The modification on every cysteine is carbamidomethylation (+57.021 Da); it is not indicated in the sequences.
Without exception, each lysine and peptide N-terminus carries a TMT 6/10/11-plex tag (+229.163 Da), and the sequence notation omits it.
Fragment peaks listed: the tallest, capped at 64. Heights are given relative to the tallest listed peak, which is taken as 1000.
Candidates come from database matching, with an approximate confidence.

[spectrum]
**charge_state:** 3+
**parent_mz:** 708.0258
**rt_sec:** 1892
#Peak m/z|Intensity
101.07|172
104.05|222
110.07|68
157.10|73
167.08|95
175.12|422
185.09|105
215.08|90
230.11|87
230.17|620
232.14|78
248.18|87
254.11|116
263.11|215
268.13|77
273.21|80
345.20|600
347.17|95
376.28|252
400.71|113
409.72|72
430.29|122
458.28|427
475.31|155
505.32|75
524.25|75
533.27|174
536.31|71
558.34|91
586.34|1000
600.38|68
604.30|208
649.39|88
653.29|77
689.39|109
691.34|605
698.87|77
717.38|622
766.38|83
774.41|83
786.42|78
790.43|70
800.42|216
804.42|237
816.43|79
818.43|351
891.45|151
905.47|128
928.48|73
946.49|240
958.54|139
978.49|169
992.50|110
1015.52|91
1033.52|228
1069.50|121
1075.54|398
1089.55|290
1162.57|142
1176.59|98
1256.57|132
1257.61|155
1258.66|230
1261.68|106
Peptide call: DIQMTQSPSTLSASVGDR
Conf.: secure, 99%
Modified residues: only the fixed ones
Chemical formula: C84[13C]4H149N24[15N]O33S
Theoretical neutral mass: 2121.0575 Da
Backbone bonds with an ion: 15 of 17
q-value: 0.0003
Residues the ladder does not order: S14-V15, G16-D17
Ions assigned: imm Q = 101.07 | imm M = 104.05 | internal VG = 157.10 | internal SP-H2O = 167.08 | y1 = 175.12 | internal SP = 185.09 | internal TQ = 230.11 | whole tag = 230.17 | b1 = 345.20 | y3 = 347.17 | a2 = 430.29 | b2 = 458.28 | y5 = 533.27 | a3 = 558.34 | b3 = 586.34 | y6 = 604.30 | a4 = 689.39 | y7 = 691.34 | b4 = 717.38 | a5 = 790.43 | b5-H2O = 800.42 | y8 = 804.42 | b5 = 818.43 | y9 = 905.47 | b6-H2O = 928.48 | b6 = 946.49 | y10 = 992.50 | b7-H2O = 1015.52 | b7 = 1033.52 | y11 = 1089.55 | y12 = 1176.59

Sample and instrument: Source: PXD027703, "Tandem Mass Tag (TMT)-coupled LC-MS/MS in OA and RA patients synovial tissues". Sampled organism(s): Homo sapiens. Sample conditions: run type: fraction series; material: synovial tissue; mixed groups: rheumatoid arthritis pools and osteoarthritis pools; extract: high pH reversed-phase peptide fraction. Enzyme used for proteolysis: trypsin. The spectra come from Q Exactive, and fragmentation was by HCD.